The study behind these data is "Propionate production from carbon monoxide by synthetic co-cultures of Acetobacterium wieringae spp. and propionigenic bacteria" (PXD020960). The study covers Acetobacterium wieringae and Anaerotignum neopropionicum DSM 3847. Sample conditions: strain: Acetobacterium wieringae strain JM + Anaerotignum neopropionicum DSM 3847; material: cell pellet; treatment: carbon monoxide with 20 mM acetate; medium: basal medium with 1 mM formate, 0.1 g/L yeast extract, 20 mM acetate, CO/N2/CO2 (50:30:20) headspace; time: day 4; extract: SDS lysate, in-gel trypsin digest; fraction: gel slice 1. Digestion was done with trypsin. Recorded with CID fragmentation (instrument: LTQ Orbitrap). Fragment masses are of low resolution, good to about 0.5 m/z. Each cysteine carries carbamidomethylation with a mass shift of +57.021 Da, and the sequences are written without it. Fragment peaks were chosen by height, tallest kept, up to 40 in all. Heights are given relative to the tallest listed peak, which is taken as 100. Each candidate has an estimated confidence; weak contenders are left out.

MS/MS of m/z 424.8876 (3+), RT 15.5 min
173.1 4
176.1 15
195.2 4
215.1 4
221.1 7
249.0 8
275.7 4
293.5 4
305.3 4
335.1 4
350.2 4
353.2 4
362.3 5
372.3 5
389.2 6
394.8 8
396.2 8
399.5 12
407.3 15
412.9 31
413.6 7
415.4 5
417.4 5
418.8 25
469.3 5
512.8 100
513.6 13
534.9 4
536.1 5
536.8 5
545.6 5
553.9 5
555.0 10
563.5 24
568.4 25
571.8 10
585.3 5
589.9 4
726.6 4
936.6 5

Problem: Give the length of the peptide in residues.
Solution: Its length is 10 residues.

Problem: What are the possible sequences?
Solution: FTSLKEQYEK - 99%

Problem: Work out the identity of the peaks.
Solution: 412.9: y6++ | 469.3: y7++ | 512.8: y8++ | 563.5: y9++ | 249.0: b2 | 221.1: a2 | 555.0: b9-H2O++ or y9-NH3++ | 418.8: precursor-H2O+++

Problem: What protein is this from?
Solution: GTP pyrophosphokinase YjbM (yjbM, A0A1F2PEE2, Acetobacterium wieringae), residues 24 to 33.

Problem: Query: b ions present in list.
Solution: b2.

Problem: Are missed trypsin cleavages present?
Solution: The chain stayed uncut after K5, which makes 1.